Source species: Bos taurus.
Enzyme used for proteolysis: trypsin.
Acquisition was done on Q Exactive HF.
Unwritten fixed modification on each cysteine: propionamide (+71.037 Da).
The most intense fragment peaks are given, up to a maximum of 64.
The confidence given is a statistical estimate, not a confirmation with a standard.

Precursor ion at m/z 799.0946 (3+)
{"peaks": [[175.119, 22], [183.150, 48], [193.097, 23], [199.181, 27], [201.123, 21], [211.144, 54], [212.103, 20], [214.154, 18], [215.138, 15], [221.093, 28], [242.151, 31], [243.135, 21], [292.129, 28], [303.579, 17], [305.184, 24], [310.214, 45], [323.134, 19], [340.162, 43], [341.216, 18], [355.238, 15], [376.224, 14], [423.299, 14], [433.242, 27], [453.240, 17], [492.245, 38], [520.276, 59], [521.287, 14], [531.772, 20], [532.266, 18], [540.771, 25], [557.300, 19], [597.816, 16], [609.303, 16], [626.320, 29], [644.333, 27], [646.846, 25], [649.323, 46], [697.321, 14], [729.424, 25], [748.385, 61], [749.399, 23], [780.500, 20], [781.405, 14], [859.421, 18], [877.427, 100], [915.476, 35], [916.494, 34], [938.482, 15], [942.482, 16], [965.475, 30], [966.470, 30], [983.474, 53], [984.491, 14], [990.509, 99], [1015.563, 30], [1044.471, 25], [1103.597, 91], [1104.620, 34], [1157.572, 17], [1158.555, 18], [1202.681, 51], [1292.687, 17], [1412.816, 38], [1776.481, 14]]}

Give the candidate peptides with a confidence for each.
* QLIDSSPNQPLVILEVESGASAK - 99%

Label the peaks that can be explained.
| m/z | ion |
|---|---|
| 183.150 | int PL-CO |
| 201.123 | y2-NH3 |
| 211.144 | int PL |
| 212.103 | int PN |
| 214.154 | a2 |
| 215.138 | int LE-CO |
| 242.151 | b2 |
| 243.135 | int LE |
| 305.184 | y3 |
| 310.214 | int PLV |
| 340.162 | int PNQ |
| 355.238 | b3 |
| 376.224 | y4 |
| 423.299 | int PLVI |
| 433.242 | y5 |
| 453.240 | b4-NH3 |
| 520.276 | y6 |
| 557.300 | b5 |
| 626.320 | b6-H2O |
| 644.333 | b6 |
| 649.323 | y7 |
| 748.385 | y8 |
| 859.421 | y9-H2O |
| 877.427 | y9 |
| 965.475 | b9-H2O |
| 966.470 | b9-NH3 |
| 983.474 | b9 |
| 990.509 | y10 |
| 1103.597 | y11 |
| 1202.681 | y12 |
| 1292.687 | b12 |
| 1412.816 | y14 |